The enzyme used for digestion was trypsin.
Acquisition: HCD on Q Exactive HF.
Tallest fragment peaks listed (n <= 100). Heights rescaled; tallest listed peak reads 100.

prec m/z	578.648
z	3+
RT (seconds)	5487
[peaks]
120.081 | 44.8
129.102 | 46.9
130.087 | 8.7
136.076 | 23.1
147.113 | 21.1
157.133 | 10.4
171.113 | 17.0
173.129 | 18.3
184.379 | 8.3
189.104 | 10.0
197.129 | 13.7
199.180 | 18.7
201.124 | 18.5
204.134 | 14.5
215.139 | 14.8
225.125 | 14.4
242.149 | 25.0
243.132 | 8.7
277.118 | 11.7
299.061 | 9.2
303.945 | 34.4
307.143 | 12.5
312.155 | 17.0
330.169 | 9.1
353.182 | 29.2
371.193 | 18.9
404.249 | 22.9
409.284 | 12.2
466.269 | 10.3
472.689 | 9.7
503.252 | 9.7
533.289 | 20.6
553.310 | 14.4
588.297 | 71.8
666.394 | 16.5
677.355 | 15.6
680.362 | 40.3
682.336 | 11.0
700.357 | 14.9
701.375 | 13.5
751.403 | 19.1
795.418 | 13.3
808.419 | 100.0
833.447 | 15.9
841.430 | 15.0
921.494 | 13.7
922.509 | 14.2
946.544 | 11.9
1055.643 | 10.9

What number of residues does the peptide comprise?
Its length is 16 residues.

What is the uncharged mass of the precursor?
Computed: 1732.922 Da. Method: (m/z − 1.00728) × 3.

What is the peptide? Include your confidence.
ELQLESLLGAFESLGK (99%)

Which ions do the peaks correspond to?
[(147.113, "y1"), (204.134, "y2"), (404.249, "y4"), (533.289, "y5"), (680.362, "y6"), (751.403, "y7"), (808.419, "y8"), (921.494, "y9"), (243.132, "b2"), (371.193, "b3"), (700.357, "b6"), (129.102, "y1-H2O"), (130.087, "y1-NH3"), (225.125, "b2-H2O"), (353.182, "b3-H2O"), (466.269, "b4-H2O"), (682.336, "b6-H2O"), (795.418, "b7-H2O"), (215.139, "a2"), (171.113, "int. LG"), (173.129, "int. SL-CO"), (201.124, "int. SL"), (242.149, "int. LQ"), (277.118, "int. FE"), (120.081, "imm F")]

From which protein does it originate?
Proteasome adapter and scaffold protein ECM29 (Ecpas, Q6PDI5), residues 1681 to 1696.

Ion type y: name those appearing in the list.
y1, y2, y4, y5, y6, y7, y8 and y9.